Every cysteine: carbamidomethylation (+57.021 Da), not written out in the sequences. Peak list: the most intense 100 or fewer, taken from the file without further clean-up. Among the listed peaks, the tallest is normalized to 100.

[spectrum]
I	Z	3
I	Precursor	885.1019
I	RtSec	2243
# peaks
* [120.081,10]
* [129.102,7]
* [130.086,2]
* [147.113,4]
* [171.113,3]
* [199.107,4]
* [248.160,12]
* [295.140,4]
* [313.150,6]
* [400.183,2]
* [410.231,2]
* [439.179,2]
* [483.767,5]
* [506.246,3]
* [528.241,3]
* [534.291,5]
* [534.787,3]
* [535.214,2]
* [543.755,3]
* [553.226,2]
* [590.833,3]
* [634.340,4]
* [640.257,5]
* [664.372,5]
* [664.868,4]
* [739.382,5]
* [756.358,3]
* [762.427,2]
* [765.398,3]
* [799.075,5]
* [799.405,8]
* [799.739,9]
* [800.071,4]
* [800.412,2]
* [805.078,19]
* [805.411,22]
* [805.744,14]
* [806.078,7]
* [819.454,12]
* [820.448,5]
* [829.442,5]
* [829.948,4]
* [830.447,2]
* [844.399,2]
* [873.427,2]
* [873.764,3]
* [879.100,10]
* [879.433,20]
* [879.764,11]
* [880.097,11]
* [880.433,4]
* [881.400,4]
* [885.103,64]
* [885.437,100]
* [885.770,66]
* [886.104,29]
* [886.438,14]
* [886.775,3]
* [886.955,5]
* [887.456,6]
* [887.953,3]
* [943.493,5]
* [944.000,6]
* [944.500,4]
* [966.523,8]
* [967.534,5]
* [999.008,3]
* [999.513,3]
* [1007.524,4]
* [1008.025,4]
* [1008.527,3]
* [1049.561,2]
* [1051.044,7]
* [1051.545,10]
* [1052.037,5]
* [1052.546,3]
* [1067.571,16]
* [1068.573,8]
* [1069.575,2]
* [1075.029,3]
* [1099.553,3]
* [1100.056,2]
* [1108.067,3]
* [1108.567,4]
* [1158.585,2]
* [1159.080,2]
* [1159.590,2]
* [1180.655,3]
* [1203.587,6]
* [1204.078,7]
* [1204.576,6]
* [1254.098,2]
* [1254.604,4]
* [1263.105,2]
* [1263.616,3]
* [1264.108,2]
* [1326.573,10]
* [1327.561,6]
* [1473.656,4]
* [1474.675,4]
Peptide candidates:
- [-17.0265]-QEPTNSQIDKSDFITFGKKEETK	firm
Modified residues: cyclisation to pyroglutamate on the N-terminus | Chemical formula: C116H181N29O42 | Calculated monoisotopic mass: 2652.2919 Da | Precursor error: -3.0 ppm | Cleavages seen: 19 of 22 | Observed mass: 2652.284 Da | Order taken from the database: Q1-E2, S11-D12
Fragment matches:
mz,ion
885.437,precursor 3+ iso1
885.770,precursor 3+ iso2
885.103,precursor 3+
886.104,precursor 3+ iso3
805.411,y21 3+ iso1
879.433,precursor-NH3 3+
805.078,y21 3+
1067.571,y9
805.744,y21 3+ iso2
248.160,y2
819.454,y7
879.764,precursor-NH3 3+ iso1
880.097,precursor-NH3 3+ iso2
879.100,precursor-H2O 3+
120.081,F immonium
1051.545,y18 2+ iso1
1326.573,b12
966.523,y8
1068.573,y9 iso1
806.078,y21 3+ iso3
1204.078,b21 2+ iso1
129.102,y1-H2O
1051.044,y18 2+
313.150,internal PTN
944.000,y16 2+ iso1
1204.576,b21 2+ iso2
1203.587,b21 2+
887.456,y15 2+ iso1
820.448,y14-H2O 2+
886.955,y15 2+
640.257,b6
664.372,y11 2+
967.534,y8 iso1
534.291,y9 2+
483.767,y8 2+
943.493,y16 2+
829.442,y14 2+
295.140,internal PTN-H2O
664.868,y11 2+ iso1
634.340,y5
147.113,y1
944.500,y16 2+ iso2
1007.524,y17 2+
1008.025,y17 2+ iso1
1473.656,b13
881.400,b8
1254.604,b22 2+ iso1
1108.567,y19 2+ iso1
829.948,y14 2+ iso1
880.433,precursor-NH3 3+ iso3
199.107,internal PT
999.513,y17-NH3 2+ iso1
171.113,internal PT-CO
506.246,y4
999.008,y17-NH3 2+
590.833,y10 2+
1108.067,y19 2+
528.241,internal PTNSQ
765.398,y13 2+
1180.655,y10
534.787,y9 2+ iso1
1008.527,y17 2+ iso2
1099.553,y19-NH3 2+
887.953,y15 2+ iso2
553.226,b5
400.183,internal PTNS
830.447,y14 2+ iso2
1159.080,y20 2+ iso1
1254.098,b22 2+
535.214,b5-H2O
130.086,y1-NH3
439.179,b4
762.427,y6
1158.585,y20 2+
1100.056,y19-NH3 2+ iso1
1069.575,y9 iso2
410.231,y7 2+
1159.590,y20 2+ iso2
844.399,b15 2+
1049.561,y9-H2O

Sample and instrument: The origin of the sample is Homo sapiens. Digested with trypsin. MS2 fragmentation method: HCD.